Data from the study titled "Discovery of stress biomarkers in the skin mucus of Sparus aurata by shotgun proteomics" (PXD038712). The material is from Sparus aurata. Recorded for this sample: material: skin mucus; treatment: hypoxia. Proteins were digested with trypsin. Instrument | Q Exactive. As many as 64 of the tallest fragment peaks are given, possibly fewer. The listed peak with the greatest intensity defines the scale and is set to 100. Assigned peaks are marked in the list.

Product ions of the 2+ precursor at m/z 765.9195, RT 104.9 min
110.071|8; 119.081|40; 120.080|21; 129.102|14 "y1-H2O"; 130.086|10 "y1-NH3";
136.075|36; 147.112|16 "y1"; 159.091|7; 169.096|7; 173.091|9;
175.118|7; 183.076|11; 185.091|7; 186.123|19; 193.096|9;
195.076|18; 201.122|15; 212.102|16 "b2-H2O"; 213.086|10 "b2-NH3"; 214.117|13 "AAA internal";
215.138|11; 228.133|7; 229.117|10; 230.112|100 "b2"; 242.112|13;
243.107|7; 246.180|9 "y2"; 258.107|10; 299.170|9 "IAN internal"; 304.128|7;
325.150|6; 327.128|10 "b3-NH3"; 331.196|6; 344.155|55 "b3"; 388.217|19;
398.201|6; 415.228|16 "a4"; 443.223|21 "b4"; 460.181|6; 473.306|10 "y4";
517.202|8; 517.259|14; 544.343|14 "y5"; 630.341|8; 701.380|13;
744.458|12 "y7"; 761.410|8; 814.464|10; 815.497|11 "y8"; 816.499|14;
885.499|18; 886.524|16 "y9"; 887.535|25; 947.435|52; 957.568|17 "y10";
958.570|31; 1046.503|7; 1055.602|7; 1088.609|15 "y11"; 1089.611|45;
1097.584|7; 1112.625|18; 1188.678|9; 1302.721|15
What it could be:
1) TQNVMAAASIANIVK (very strong)
Modifications: none
Chemical formula: C65H115N19O21S
Calculated monoisotopic mass: 1529.8236 Da
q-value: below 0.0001
Species: Sparus aurata
Residues the ladder does not order: T1-Q2, S9-I10, N12-I13